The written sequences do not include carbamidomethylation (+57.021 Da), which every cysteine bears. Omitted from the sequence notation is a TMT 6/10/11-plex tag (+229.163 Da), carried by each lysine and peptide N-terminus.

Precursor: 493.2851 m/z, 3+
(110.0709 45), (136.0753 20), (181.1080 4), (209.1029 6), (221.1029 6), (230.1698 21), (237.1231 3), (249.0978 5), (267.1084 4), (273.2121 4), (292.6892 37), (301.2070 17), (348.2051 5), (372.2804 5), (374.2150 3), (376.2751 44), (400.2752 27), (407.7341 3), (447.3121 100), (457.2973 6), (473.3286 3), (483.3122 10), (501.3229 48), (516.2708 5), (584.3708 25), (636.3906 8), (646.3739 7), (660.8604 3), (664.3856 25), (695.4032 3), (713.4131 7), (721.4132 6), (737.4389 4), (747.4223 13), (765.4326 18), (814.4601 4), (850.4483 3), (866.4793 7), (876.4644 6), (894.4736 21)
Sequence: AVTYTEHAK (almost certain)
Mods: only the fixed ones; Bond coverage: 8 of 8; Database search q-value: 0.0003; Measured neutral mass: 1476.833 Da; Cleavage: one end was not made by the enzyme; Residues whose order the peaks leave open: none
Matched peaks:
110.0709  H immonium
136.0753  Y immonium
181.1080  int(HA-CO)
209.1029  int(HA)
230.1698  intact tag
249.0978  int(EH-H2O)
267.1084  int(EH)
273.2121  a1
292.6892  y3^2
301.2070  b1
348.2051  y4-H2O^2
372.2804  a2
376.2751  y1
400.2752  b2
407.7341  y5^2
447.3121  y2
473.3286  a3
483.3122  b3-H2O
501.3229  b3
516.2708  b7^2
584.3708  y3
636.3906  a4
646.3739  b4-H2O
664.3856  b4
695.4032  y4-H2O
713.4131  y4
737.4389  a5
747.4223  b5-H2O
765.4326  b5
814.4601  y5
866.4793  a6
876.4644  b6-H2O
894.4736  b6

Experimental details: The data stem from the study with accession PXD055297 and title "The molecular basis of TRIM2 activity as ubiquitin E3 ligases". The study covers Homo sapiens and Mus musculus. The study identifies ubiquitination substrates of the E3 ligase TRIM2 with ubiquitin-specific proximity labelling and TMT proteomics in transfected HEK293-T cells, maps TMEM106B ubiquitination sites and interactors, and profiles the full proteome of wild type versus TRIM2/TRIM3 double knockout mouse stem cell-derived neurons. Sample details: method: TMT isobaric labelling, high pH reversed-phase fractionation, nanoLC-MS/MS DDA; fraction: fraction 11. Cleaved with trypsin. The method of fragmentation was HCD.